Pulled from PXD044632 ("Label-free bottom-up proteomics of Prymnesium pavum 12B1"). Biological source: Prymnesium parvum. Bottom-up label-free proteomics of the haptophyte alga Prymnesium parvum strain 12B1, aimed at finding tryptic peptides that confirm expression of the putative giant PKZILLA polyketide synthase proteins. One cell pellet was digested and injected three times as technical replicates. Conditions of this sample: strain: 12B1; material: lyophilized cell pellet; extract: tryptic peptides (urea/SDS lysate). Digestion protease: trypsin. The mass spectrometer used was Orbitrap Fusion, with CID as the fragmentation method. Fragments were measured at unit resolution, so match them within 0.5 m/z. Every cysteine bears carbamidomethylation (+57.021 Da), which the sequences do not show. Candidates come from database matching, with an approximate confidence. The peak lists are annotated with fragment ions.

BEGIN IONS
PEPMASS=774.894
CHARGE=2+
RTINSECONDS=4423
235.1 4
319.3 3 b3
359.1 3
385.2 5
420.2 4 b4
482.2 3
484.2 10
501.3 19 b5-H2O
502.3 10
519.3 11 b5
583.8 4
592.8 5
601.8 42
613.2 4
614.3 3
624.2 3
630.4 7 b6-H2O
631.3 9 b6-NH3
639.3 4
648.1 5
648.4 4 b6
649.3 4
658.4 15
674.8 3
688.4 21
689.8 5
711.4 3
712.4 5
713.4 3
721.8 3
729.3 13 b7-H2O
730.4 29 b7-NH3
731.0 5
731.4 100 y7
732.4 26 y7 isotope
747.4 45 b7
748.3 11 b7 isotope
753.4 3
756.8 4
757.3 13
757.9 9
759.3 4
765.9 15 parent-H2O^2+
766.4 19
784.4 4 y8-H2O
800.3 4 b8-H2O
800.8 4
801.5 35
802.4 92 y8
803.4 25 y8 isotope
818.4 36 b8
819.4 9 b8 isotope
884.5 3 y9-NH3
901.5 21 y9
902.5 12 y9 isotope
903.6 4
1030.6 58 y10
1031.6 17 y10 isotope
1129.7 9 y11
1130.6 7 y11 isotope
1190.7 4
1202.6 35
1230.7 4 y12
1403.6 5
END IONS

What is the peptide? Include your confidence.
{"GNFTVEVAPSDTIAK": "very high"}

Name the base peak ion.
What appears at m/z 731.4 is y7, namely the last 7 residues (PSDTIAK), charge 1+.

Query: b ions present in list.
b3, b4, b5, b6, b7 and b8.